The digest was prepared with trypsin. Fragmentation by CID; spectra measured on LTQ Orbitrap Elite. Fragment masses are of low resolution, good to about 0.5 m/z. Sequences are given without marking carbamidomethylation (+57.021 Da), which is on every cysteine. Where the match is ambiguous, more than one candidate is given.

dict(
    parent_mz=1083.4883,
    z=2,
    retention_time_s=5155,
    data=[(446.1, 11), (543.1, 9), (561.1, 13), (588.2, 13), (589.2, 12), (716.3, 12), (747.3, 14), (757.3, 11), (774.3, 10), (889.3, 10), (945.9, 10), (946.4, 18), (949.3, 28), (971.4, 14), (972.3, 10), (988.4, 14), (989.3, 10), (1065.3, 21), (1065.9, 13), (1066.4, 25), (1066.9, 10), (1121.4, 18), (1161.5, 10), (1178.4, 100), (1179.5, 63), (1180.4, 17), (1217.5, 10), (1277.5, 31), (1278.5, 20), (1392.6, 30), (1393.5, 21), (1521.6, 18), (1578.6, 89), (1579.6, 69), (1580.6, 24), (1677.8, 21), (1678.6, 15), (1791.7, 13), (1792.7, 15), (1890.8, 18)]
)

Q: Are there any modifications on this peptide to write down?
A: No modification to report.

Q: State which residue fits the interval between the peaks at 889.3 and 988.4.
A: A gap of 99.1 fits valine (V), residue mass 99.1.

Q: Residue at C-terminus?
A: R (arginine).

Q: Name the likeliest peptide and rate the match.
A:
1) FQVNVGEDVGGDSDWDAVTR (confident)

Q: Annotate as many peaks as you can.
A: {"446.1": "y4", "561.1": "y5 or y10++", "588.2": "b5", "747.3": "y6", "757.3": "b7-NH3", "774.3": "b7", "889.3": "b8", "946.4": "y18++", "949.3": "y8", "971.4": "b9-NH3", "972.3": "b9-NH3 isotope", "988.4": "b9", "989.3": "b9 isotope", "1121.4": "y10", "1178.4": "y11", "1179.5": "y11 isotope", "1217.5": "b12", "1277.5": "y12", "1278.5": "y12 isotope", "1392.6": "y13", "1393.5": "y13 isotope", "1521.6": "y14", "1578.6": "y15", "1579.6": "y15 isotope", "1677.8": "y16", "1678.6": "y16 isotope", "1791.7": "y17 or b17", "1890.8": "y18"}

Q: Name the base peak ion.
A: m/z 1178.4 corresponds to y11, i.e. the last 11 residues (GGDSDWDAVTR), charge 1+.

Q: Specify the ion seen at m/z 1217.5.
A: m/z 1217.5 corresponds to b12, i.e. the first 12 residues (FQVNVGEDVGGD), charge 1+.

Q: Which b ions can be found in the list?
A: b5, b7, b8, b9 and b12.